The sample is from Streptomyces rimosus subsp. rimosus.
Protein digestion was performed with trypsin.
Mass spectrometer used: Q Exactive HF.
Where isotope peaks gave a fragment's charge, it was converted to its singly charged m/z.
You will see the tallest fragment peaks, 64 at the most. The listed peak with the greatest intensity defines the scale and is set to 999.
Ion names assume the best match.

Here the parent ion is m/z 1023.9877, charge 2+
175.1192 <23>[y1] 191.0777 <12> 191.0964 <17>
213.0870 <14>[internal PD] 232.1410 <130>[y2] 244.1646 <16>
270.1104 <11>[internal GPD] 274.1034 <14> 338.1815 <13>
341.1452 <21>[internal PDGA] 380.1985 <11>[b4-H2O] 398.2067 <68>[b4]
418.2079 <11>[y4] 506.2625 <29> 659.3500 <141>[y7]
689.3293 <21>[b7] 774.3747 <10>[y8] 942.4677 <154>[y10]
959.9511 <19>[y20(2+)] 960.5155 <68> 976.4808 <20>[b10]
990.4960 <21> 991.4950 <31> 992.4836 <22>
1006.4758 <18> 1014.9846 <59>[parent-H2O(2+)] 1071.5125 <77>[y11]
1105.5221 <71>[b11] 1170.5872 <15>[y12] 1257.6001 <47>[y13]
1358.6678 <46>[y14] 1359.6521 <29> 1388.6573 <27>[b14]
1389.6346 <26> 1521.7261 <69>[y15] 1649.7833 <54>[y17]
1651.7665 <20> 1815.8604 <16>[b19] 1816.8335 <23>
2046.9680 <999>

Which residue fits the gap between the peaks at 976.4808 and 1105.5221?
The spacing of 129.0413 matches glutamate (E), whose residue mass is 129.0426.

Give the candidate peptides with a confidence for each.
KGPDGAYTSVEPADGAIADGR
P(correct): 99%

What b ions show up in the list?
b4, b7, b10, b11, b14 and b19.